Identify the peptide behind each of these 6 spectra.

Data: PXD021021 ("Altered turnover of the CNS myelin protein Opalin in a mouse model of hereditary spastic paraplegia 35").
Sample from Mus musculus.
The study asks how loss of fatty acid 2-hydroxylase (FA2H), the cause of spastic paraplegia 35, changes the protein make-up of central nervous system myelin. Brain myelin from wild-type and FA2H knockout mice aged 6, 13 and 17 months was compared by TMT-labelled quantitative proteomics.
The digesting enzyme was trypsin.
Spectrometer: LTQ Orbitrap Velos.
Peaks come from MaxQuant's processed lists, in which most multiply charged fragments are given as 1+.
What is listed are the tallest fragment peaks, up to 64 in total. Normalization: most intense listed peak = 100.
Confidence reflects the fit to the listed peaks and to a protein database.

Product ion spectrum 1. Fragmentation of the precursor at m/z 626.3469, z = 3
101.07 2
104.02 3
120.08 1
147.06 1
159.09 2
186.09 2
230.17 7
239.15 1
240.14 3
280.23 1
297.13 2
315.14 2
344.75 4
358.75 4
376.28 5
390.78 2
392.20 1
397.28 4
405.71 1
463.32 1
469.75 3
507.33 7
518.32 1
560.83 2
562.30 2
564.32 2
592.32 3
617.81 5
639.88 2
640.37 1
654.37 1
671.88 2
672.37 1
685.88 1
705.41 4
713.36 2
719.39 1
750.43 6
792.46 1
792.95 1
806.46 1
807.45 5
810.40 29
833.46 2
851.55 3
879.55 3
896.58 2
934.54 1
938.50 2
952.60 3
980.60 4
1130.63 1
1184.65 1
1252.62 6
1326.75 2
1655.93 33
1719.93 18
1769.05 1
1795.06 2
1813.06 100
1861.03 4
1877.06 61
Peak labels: 376.28 = y1 +K(tmt); 507.33 = y2 +M; 750.43 = y4 +GW; 358.75 = b2²⁺ +(tmt)-K(tmt)E; 879.55 = b3 +Y; 980.60 = b4 +T; 564.32 = b5²⁺ +M(ox); 1184.65 = b6 +G; 685.88 = b7²⁺ +W; 851.55 = a3; 952.60 = a4; 1877.06 = p; 159.09 = W immonium; 230.17 = tag ion
Candidate sequences: {"(tmt)-K(tmt)EYTM(ox)GWMK(tmt)": "90%"}
Intensity explained: 28%
Species: Mus musculus

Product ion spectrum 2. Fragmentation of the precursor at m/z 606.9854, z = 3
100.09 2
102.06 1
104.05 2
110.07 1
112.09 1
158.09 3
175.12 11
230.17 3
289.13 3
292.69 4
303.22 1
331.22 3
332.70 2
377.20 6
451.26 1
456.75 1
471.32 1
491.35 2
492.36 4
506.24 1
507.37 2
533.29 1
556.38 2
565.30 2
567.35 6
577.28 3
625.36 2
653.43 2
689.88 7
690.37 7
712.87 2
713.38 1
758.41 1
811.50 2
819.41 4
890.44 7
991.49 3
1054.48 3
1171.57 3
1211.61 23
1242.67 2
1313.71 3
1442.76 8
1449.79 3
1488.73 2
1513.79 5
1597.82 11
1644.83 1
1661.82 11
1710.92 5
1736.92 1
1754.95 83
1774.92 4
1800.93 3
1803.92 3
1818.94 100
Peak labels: 175.12 = y1 +R; 377.20 = y3 +AM; 506.24 = y4 +E; 577.28 = y5 +A; 819.41 = y7 +EL; 890.44 = y8 +A; 991.49 = y9 +T; 1488.73 = y13; 331.22 = b1 +(tmt)-T; 292.69 = b3²⁺ +PR; 565.30 = b8²⁺; 1242.67 = b9 +L; 1313.71 = b10 +A; 1442.76 = b11 +E; 1513.79 = b12 +A; 1644.83 = b13 +M; 158.09 = y1-NH3; 289.13 = y2-NH3; 567.35 = b3-NH3; 332.70 = b4-NH3²⁺; 456.75 = b6-NH3²⁺; 712.87 = b11-H2O²⁺; 1449.79 = b12-CH4SO; 303.22 = a1; 556.38 = a3; 1818.94 = p; 102.06 = E immonium; 104.05 = M immonium; 112.09 = R-NH3 immonium; 230.17 = tag ion
Candidate sequences: {"(tmt)-TPRPM(ox)TAELAEAMR": "99%"}
Intensity explained: 51%
Species: Mus musculus

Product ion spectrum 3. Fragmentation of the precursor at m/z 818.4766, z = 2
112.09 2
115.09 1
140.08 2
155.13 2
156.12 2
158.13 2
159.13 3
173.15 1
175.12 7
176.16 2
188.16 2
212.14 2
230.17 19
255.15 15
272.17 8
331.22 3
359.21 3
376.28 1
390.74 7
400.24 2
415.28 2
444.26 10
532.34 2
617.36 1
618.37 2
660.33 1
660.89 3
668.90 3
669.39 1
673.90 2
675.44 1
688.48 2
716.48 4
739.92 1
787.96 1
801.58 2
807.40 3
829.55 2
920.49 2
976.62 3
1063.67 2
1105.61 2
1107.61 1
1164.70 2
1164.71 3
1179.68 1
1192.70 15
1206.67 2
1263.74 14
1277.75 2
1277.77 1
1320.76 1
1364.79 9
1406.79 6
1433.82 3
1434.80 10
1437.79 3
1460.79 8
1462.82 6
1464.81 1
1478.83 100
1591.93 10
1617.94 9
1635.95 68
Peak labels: 175.12 = y1 +R; 272.17 = y2 +P; 444.26 = y4 +AT; 660.33 = y6 +SE; 807.40 = y7 +F; 920.49 = y8 +I; 1277.75 = y9 +K(tmt); 359.21 = b1 +(tmt)-E; 716.48 = b2 +K(tmt); 829.55 = b3 +I; 976.62 = b4 +F; 1063.67 = b5 +S; 532.34 = b5²⁺; 1192.70 = b6 +E; 1263.74 = b7 +A; 1364.79 = b8 +T; 255.15 = y2-NH3; 673.90 = b8-H2O²⁺; 331.22 = a1; 688.48 = a2; 1164.71 = a6; 1635.95 = p; 112.09 = R-NH3 immonium; 230.17 = tag ion
Candidate sequences: {"(tmt)-EK(tmt)IFSEATPR": "99%"}
Intensity explained: 48%
Species: Mus musculus

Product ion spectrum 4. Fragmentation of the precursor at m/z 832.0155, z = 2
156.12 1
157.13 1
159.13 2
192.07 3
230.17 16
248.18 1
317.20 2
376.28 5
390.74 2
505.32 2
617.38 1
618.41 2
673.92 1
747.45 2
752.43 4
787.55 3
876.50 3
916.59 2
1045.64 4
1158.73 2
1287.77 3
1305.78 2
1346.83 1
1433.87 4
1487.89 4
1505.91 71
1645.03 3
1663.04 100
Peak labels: 376.28 = y1 +K(tmt); 505.32 = y2 +E; 618.41 = y3 +I; 747.45 = y4 +E; 876.50 = y5 +E; 617.38 = y6²⁺ +K(tmt); 673.92 = y7²⁺ +L; 317.20 = b1 +(tmt)-S; 787.55 = b3 +LK(tmt); 916.59 = b4 +E; 1045.64 = b5 +E; 1158.73 = b6 +I; 1287.77 = b7 +E; 1663.04 = p; 230.17 = tag ion
Candidate sequences: {"(tmt)-SLK(tmt)EEIEK(tmt)": "90%"}
Intensity explained: 60%

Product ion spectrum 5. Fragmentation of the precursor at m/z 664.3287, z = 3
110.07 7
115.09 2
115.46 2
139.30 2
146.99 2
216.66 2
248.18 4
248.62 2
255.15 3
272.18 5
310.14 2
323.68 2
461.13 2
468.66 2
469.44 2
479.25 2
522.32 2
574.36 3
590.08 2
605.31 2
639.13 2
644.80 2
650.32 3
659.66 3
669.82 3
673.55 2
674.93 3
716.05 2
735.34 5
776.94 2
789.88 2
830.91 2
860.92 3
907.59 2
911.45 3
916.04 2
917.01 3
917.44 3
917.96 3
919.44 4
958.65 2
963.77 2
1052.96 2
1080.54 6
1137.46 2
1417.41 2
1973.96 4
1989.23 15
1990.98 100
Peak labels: 272.18 = y2 +PR; 522.32 = y4 +HL; 911.45 = y7 +EEM; 323.68 = b3²⁺ +(tmt)-MRE; 1080.54 = b7; 669.82 = b9²⁺ +EE; 735.34 = b10²⁺ +M; 255.15 = y2-NH3; 1990.98 = p; 110.07 = H immonium
Candidate sequences: {"(tmt)-MRETAFDEEMHLPR": "90%"}
Intensity explained: 57%
Species: Mus musculus

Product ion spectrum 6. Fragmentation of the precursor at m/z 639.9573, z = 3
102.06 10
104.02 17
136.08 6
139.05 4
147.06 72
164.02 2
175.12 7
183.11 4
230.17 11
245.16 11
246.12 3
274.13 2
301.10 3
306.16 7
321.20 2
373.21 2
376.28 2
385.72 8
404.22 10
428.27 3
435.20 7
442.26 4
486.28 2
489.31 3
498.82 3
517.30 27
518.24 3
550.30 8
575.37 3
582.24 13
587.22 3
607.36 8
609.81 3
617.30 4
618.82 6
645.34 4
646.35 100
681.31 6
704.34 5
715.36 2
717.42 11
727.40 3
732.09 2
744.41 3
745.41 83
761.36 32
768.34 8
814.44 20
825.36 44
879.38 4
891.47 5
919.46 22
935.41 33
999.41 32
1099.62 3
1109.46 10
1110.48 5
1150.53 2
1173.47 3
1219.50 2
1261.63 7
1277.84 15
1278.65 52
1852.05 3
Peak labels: 175.12 = y1 +R; 306.16 = y2 +M; 435.20 = y3 +E; 582.24 = y4 +M(ox); 681.31 = y5 +V; 768.34 = y6 +S; 825.36 = y7 +G; 999.41 = y8 +C(pam); 1173.47 = y9 +C(pam); 404.22 = b1 +(tmt)-C(pam); 517.30 = b2 +I; 646.35 = b3 +E; 745.41 = b4 +V; 919.46 = b5 +C(pam); 1150.53 = b7 +C(pam)G; 518.24 = y4-CH4SO; 704.34 = y6-CH4SO; 761.36 = y7-CH4SO; 935.41 = y8-CH4SO; 1109.46 = y9-CH4SO; 727.40 = b4-H2O; 489.31 = a2; 717.42 = a4; 891.47 = a5; 102.06 = E immonium; 230.17 = tag ion
Candidate sequences: {"(tmt)-C(pam)IEVC(pam)C(pam)GSVM(ox)EMR": "99%"}
Intensity explained: 62%
Species: Mus musculus